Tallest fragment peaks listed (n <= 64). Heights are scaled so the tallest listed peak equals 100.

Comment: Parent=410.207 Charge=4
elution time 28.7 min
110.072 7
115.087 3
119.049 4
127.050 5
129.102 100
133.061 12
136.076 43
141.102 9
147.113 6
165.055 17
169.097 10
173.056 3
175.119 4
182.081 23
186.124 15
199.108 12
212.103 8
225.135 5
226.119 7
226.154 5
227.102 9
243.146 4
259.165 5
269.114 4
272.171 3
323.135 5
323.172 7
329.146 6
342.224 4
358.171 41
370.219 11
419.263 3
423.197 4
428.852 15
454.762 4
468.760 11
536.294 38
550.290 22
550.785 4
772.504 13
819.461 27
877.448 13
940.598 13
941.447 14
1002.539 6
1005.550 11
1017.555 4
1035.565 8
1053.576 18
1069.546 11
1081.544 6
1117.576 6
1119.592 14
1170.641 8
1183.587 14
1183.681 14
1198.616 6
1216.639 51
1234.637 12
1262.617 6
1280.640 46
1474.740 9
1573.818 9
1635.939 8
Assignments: 182.08: y1 +Y, 269.11: y2 +S, 941.45: y8, 1069.55: y9 +K, 1183.59: y10 +N, 1280.64: y11 +P, 186.12: b2 +GK, 243.15: b3 +G, 358.17: b4 +D, 877.45: y8-64, 1005.55: y9-64, 1119.59: y10-64, 1216.64: y11-64, 169.10: b2-17, 225.14: b3-18, 226.12: b3-17, 342.22: RGK internal, 136.08: imm. Y
Top candidate: GKGDPNKPRGKM[Oxidation]SSY (0.98)
Mods: oxidation on M12 | Molecular formula: C68H112N22O23S | Calculated mass: 1636.7991 Da | Organism: Mus musculus | Residues whose order the peaks leave open: G1-K2, P8-S13

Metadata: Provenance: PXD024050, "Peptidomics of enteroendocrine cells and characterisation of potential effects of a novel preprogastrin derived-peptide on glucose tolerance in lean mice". organism=Mus musculus. Enzyme: none (no digestion step). Analysis was carried out on Q Exactive.